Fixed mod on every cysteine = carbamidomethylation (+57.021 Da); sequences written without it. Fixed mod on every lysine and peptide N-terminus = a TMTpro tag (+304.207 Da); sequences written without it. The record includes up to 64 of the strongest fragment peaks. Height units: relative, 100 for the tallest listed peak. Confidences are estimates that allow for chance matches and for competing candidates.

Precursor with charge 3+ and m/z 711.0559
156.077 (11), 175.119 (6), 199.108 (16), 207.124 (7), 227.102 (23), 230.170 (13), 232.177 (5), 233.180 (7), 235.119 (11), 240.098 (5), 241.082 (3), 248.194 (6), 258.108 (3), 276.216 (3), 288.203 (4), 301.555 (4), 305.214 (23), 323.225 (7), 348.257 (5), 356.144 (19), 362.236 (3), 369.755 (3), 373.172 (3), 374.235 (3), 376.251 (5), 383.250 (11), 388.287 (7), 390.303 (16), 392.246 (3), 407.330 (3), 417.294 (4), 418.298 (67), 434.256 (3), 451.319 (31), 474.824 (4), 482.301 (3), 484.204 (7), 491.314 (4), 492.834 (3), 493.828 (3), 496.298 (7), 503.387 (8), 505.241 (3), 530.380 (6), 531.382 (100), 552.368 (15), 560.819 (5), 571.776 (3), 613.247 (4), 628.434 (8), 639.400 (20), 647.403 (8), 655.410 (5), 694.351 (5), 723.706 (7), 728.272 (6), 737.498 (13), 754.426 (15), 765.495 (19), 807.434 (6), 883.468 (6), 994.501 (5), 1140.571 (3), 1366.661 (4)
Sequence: LLPHPEEQEDSTK (0.99)
PTMs: only the fixed ones | Molecular formula: C81[13C]14H153N19[15N]4O31 | Calculated monoisotopic mass: 2130.1454 Da | Mass error: +0.2 ppm | Intensity explained: 74% | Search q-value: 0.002 | Order not shown by the fragments: P5-E6
Matched peaks:
m/z 451.319: y(1)
m/z 552.368: y(2)
m/z 639.400: y(3)
m/z 754.426: y(4)
m/z 883.468: y(5)
m/z 1140.571: y(7)
m/z 1366.661: y(9)
m/z 418.298: b(1)
m/z 531.382: b(2)
m/z 628.434: b(3)
m/z 765.495: b(4)
m/z 383.250: b(4)++
m/z 496.298: b(6)++
m/z 560.819: b(7)++
m/z 994.501: y(6)-NH3
m/z 390.303: a(1)
m/z 503.387: a(2)
m/z 737.498: a(4)
m/z 199.108: internal PE-CO
m/z 207.124: internal PH-CO
m/z 227.102: internal PE
m/z 235.119: internal PH
m/z 240.098: internal EQ-H2O
m/z 258.108: internal EQ
m/z 356.144: internal PEE
m/z 484.204: internal PEEQ
m/z 613.247: internal PEEQE
m/z 728.272: internal PEEQED
m/z 305.214: tag ion

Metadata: The sample comes from Rattus norvegicus. The digest was prepared with trypsin. Spectra were recorded on Orbitrap Fusion using HCD fragmentation.